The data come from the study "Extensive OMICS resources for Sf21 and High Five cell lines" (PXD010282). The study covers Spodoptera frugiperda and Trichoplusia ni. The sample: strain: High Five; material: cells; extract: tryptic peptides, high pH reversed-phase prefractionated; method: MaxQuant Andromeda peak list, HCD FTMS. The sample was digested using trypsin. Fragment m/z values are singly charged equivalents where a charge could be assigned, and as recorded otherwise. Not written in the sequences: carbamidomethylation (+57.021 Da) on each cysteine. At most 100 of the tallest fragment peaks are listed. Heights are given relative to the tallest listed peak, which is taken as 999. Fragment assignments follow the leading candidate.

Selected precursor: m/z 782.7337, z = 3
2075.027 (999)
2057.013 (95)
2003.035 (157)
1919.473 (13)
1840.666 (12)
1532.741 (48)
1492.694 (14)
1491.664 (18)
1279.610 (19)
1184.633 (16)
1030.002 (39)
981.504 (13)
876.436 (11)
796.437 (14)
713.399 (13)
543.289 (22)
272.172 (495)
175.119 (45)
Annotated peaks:
- y1, 175.119
- y2, 272.172
- b7, 796.437
- b13, 1532.741
- b18, 2075.027
- b18-H2O, 2057.013
Peptide call: QLVSRPDVVEMYDVTARDPR
P(correct): 90%
Also possible: none
Modified residues: none
Monoisotopic mass: 2345.1798 Da
Precursor error: -0.2 ppm
Share of listed intensity explained: 83%
Protein match: Splicing factor 3B subunit 2 (LOC113505020, A0A7E5WRE5)
Precursor neutral mass: 2345.179 Da
Order not fixed by the main ion series: Q1-D7, V8-D13, V14-D18